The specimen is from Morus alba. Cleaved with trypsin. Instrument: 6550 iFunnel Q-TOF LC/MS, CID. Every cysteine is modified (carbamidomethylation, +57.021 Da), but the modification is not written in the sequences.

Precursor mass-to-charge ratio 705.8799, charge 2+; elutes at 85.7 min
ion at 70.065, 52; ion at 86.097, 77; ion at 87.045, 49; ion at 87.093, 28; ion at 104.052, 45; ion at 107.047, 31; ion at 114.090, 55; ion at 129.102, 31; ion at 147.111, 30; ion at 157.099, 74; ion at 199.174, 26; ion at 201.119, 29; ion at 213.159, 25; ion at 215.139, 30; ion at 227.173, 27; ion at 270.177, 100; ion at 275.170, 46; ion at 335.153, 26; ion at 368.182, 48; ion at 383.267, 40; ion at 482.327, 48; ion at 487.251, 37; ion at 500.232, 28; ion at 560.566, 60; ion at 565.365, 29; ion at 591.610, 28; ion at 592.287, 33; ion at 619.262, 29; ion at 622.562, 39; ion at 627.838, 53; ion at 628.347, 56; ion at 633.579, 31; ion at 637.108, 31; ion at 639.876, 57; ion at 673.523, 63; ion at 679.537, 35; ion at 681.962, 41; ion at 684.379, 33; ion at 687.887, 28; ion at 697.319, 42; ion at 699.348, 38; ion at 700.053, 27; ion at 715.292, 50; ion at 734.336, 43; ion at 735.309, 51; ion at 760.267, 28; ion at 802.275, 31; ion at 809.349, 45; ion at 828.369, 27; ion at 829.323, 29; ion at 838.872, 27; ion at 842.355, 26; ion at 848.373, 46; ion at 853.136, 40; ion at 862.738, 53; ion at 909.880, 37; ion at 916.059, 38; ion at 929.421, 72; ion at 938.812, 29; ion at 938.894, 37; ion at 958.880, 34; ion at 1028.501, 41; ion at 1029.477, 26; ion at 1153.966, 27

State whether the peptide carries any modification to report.
Yes. To be listed: carbamylation on the N-terminus.

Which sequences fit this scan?
[Carbamyl]-LLLVTLGEHGCR
Estimated confidence: 90%

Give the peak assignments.
335.15 is y2 +CR, 715.29 is y6, 828.37 is y7 +L, 929.42 is y8 +T, 1028.50 is y9 +V, 627.84 is y11^2+ +LL, 157.10 is b1 +[Carbamyl]-L, 270.18 is b2 +L, 383.27 is b3 +L, 482.33 is b4 +V, 565.37 is b5-H2O, 129.10 is a1, 86.10 is imm. L/I